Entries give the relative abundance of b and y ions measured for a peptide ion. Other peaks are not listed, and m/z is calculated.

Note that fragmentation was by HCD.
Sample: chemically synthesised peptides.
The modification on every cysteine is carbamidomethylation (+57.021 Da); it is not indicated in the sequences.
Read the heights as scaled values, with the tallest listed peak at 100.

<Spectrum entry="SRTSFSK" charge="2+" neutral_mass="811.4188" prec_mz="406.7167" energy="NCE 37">
<mz>147.113 216.614 234.145 244.140 285.150 290.148 333.664 345.188 363.201 381.213 432.220 468.245 569.293 579.289 666.321</mz>
<intensity>67 1 45 23 1 1 2 13 3 6 100 4 8 68 30</intensity>
<ann>"y1" "b4²⁺" "y2" "b2" "y5²⁺" "b5²⁺" "b6²⁺" "b3" "y6²⁺" "y3" "b4" "y4" "y5" "b5" "b6"</ann>
</Spectrum>

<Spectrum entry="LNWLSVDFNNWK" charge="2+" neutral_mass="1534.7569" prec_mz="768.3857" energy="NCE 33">
<mz>147.113 228.134 333.192 414.214 447.235 561.278 708.346 823.373 922.442 1009.474 1122.558 1308.637 1422.680</mz>
<intensity>11 64 13 40 9 12 21 33 24 100 41 12 3</intensity>
<ann>"y1" "b2" "y2" "b3" "y3" "y4" "y5" "y6" "y7" "y8" "y9" "y10" "y11"</ann>
</Spectrum>

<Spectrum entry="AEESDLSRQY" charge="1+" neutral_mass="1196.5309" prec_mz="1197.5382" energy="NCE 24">
<mz>310.140 466.241 532.189 553.273 645.273 666.357 732.305 781.384 868.416 888.406 997.458 1016.464</mz>
<intensity>1 3 3 5 5 100 4 4 37 26 46 17</intensity>
<ann>"y2" "y3" "b5" "y4" "b6" "y5" "b7" "y6" "y7" "b8" "y8" "b9"</ann>
</Spectrum>

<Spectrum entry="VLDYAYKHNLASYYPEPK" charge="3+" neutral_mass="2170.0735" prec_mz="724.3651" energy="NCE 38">
<mz>147.113 213.160 244.166 328.187 470.261 591.295 633.324 659.825 688.354 723.872 796.388 883.420 954.457 1067.541 1181.584 1318.643</mz>
<intensity>17 18 100 14 35 2 9 2 2 5 4 8 8 4 4 5</intensity>
<ann>"y1" "b2" "y2" "b3" "y4" "y10²⁺" "y5" "y11²⁺" "b12²⁺" "y12²⁺" "y6" "y7" "y8" "y9" "y10" "y11"</ann>
</Spectrum>

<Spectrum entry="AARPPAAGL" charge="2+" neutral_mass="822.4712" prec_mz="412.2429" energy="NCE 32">
<mz>132.102 143.081 189.123 198.621 247.148 260.160 282.666 299.183 318.185 346.696 396.235 428.250 493.288 525.303 564.325 635.362 681.404 692.384 752.441</mz>
<intensity>88 4 90 1 4 7 6 56 8 6 8 3 6 14 100 83 14 95 6</intensity>
<ann>"y1" "b2" "y2" "b4²⁺" "b5²⁺" "y3" "b6²⁺" "b3" "b7²⁺" "b8²⁺" "b4" "y5" "b5" "y6" "b6" "b7" "y7" "b8" "y8"</ann>
</Spectrum>

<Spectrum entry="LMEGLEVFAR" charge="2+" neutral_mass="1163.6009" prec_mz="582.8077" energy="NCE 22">
<mz>175.119 245.132 246.156 367.713 374.174 393.224 396.224 431.196 460.745 492.293 526.266 544.280 621.336 673.323 734.420 772.391 791.441 919.459 920.484 990.496 1051.524</mz>
<intensity>3 57 5 1 18 18 1 7 12 17 17 8 34 5 8 4 43 1 100 1 8</intensity>
<ann>"y1" "b2" "y2" "y6²⁺" "b3" "y3" "y7²⁺" "b4" "y8²⁺" "y4" "y9²⁺" "b5" "y5" "b6" "y6" "b7" "y7" "b8" "y8" "b9" "y9"</ann>
</Spectrum>